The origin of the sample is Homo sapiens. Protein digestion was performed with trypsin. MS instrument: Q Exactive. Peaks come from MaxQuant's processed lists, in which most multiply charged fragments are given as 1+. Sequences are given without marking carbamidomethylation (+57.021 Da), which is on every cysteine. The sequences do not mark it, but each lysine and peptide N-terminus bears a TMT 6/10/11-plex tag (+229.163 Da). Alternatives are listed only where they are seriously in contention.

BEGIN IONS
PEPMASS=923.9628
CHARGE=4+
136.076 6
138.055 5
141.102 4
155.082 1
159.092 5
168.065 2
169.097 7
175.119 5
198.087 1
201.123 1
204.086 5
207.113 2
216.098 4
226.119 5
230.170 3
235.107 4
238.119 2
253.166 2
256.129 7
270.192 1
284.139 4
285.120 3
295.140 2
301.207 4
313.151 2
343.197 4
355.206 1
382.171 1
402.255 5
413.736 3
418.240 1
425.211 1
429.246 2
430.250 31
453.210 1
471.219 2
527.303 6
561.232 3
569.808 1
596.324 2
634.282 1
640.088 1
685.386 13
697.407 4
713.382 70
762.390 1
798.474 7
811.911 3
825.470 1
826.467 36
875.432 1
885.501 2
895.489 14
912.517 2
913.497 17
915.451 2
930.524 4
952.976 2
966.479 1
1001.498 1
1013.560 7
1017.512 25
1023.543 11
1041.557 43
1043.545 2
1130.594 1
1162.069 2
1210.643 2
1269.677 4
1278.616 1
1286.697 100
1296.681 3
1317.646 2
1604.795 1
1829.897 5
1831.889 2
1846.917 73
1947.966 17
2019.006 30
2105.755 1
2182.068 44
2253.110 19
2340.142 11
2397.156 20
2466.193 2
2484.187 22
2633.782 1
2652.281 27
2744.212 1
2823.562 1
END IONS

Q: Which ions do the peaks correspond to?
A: 175.119 -> y1, 418.240 -> y4, 762.390 -> y7, 1017.512 -> y10, 1286.697 -> y12, 875.432 -> y17++, 1947.966 -> y19, 2019.006 -> y20, 2182.068 -> y21, 2253.110 -> y22, 2340.142 -> y23, 2397.156 -> y24, 2484.187 -> y25, 2652.281 -> y27, 301.207 -> b1, 430.250 -> b2, 527.303 -> b3, 713.382 -> b4, 826.467 -> b5, 913.497 -> b6, 1041.557 -> b7, 1296.681 -> b10, 1846.917 -> b16, 1269.677 -> y12-NH3, 1604.795 -> y15-NH3, 915.451 -> y18-NH3++, 1001.498 -> y20-NH3++, 1162.069 -> y23-NH3++, 2466.193 -> y25-H2O, 1317.646 -> y27-H2O++, 895.489 -> b6-H2O, 1023.543 -> b7-H2O, 1829.897 -> b16-NH3, 402.255 -> a2, 685.386 -> a4, 798.474 -> a5, 885.501 -> a6, 1013.560 -> a7, 141.102 -> int PA-CO, 155.082 -> int PG, 169.097 -> int PA, 198.087 -> int SQ-H2O, 201.123 -> int LS, 207.113 -> int AY-CO, 216.098 -> int SQ, 226.119 -> int QP, 235.107 -> int AY, 238.119 -> int PAS-H2O, 256.129 -> int PAS, 270.192 -> int IR, 284.139 -> int PW, 295.140 -> int SQP-H2O, 313.151 -> int SQP, 471.219 -> int PASGSA, 561.232 -> int PGAYGD, 136.076 -> Imm-Y, 159.092 -> Imm-W, 230.170 -> tag ion

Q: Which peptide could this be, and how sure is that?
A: AEPWLSQPASGSAYATPGAYGDIRPSAASWVGSR
Match confidence: 0.99